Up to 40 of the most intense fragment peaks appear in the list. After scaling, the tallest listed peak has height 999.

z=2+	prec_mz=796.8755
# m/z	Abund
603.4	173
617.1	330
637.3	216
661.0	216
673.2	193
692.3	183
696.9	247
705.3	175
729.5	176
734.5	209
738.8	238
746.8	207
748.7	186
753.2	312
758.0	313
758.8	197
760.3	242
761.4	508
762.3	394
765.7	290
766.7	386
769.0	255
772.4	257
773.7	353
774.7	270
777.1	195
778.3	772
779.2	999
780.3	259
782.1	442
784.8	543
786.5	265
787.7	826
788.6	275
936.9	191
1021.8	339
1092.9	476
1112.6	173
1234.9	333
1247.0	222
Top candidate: NEEQTASDVFLDPK
Reliability: fairly high
Molecular formula: C68H105N17O27
Calculated monoisotopic mass: 1591.7366 Da
Bonds covered: 2 of 13
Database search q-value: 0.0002
Protein match: Uncharacterized protein (SELMODRAFT_444278, D8S8M4)
Location: 671-684
Organism: Selaginella moellendorffii
Ions assigned: 1092.9 = y(10) | 1234.9 = b(11)

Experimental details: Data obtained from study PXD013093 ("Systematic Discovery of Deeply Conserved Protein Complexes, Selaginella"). Sampled organism(s): Selaginella moellendorffii. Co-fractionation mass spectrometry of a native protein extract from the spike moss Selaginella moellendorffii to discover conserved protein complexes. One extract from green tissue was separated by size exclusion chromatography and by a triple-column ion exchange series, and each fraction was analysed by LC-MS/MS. Experimental condition: run type: fraction series; material: green tissue; extract: native protein extract, size exclusion chromatography; fraction: SEC fraction 03. Proteolysis: trypsin. The instrument used was Orbitrap Fusion Lumos. Fragments were measured at unit resolution, so match them within 0.5 m/z.